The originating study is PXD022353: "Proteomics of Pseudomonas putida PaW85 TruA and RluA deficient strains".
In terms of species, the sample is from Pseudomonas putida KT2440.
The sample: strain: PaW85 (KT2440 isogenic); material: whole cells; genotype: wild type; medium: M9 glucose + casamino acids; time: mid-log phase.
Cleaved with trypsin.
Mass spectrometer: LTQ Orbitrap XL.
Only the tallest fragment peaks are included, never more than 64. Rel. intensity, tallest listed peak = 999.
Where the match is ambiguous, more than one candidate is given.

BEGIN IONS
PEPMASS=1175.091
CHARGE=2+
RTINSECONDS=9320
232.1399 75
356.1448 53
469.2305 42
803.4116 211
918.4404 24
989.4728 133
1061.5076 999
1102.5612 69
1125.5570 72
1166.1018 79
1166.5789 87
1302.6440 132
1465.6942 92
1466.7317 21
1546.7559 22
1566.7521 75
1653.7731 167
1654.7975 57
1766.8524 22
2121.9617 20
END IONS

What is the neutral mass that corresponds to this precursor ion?
In daltons, 2348.167, from (m/z − 1.00728) × 2.

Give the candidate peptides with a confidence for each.
1. VKPEELSTYEALADKQWEGR [secure, 99%]

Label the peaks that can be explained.
232.1399 y_2, 356.1448 internal PEE, 469.2305 internal PEEL, 803.4116 y_6, 918.4404 y_7, 989.4728 y_8, 1061.5076 y_18^2+, 1102.5612 y_9, 1125.5570 y_19^2+, 1166.5789 prec-NH3^2+, 1302.6440 y_11, 1465.6942 y_12, 1546.7559 b_14, 1566.7521 y_13, 1653.7731 y_14, 1766.8524 y_15